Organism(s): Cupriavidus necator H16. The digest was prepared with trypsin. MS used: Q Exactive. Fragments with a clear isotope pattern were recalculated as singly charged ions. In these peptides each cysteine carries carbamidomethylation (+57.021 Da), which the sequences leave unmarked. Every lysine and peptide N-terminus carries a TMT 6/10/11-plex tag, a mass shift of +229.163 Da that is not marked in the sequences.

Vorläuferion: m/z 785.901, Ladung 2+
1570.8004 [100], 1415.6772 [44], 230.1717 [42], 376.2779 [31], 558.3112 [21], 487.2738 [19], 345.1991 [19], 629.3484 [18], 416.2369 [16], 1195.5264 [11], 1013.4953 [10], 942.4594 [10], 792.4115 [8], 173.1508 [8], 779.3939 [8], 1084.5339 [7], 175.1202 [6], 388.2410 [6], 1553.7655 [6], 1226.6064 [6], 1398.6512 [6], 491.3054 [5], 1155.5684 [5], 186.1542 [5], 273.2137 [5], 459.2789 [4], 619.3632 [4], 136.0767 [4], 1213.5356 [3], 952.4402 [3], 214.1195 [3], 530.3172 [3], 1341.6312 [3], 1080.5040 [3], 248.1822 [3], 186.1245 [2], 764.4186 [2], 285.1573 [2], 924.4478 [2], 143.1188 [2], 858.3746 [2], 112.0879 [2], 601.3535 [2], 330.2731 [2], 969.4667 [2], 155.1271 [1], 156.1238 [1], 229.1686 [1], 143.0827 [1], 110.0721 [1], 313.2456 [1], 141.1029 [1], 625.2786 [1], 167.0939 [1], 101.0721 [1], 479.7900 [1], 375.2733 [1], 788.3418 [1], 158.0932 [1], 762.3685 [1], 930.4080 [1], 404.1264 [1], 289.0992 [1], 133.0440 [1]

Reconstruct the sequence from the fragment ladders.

The 2+ precursor at m/z 785.901 corresponds to a neutral mass of 1569.787 Da.

y ions read from the C-terminal end; the starting point is water plus a proton (19.018):
y1 376.2779: +357.2601 = K(+229.16)
y2 491.3054: +115.0275 = D
y3 619.3632: +128.0578 = Q
y4 779.3939: +160.0307 = C(+57.02)
y5 942.4594: +163.0655 = Y
y6 1013.4953: +71.0359 = A
y7 1084.5339: +71.0386 = A
y8 1155.5684: +71.0345 = A
y9 1226.6064: +71.0380 = A
What remains between the final y ion and the whole peptide (MH+)? 344.19 = D with the terminal +229.16

b ladder from the N-terminus, baseline proton = 1.007:
b1 345.1991: +344.1918 = D with the terminal +229.16
b2 416.2369: +71.0378 = A
b3 487.2738: +71.0369 = A
b4 558.3112: +71.0374 = A
b5 629.3484: +71.0372 = A
b6 792.4115: +163.0631 = Y
b7 952.4402: +160.0287 = C(+57.02)
b8 1080.5040: +128.0638 = Q
b9 1195.5264: +115.0224 = D
Last b ion to whole peptide (MH+, less water): 357.26 = K(+229.16)

The match is DAAAAYCQDK (calculated mass 1569.786 Da).

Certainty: 99%
Labelled peaks:
mz,ion
1570.8004,prec+
230.1717,whole tag
376.2779,y1+
558.3112,b4+
487.2738,b3+
345.1991,b1+
629.3484,b5+
416.2369,b2+
1195.5264,b9+
1013.4953,y6+
942.4594,y5+
792.4115,b6+
779.3939,y4+
1084.5339,y7+
388.2410,a2+
1226.6064,y9+
491.3054,y2+
1155.5684,y8+
459.2789,a3+
619.3632,y3+
136.0767,Imm-Y
952.4402,b7+
214.1195,int. AAA
530.3172,a4+
1080.5040,b8+
764.4186,a6+
285.1573,int. AAAA
924.4478,y5-H2O+
601.3535,y3-H2O+
143.0827,int. AA
101.0721,Imm-Q
762.3685,y4-NH3+
404.1264,int. CQD
289.0992,int. CQ
133.0440,Imm-C(cam)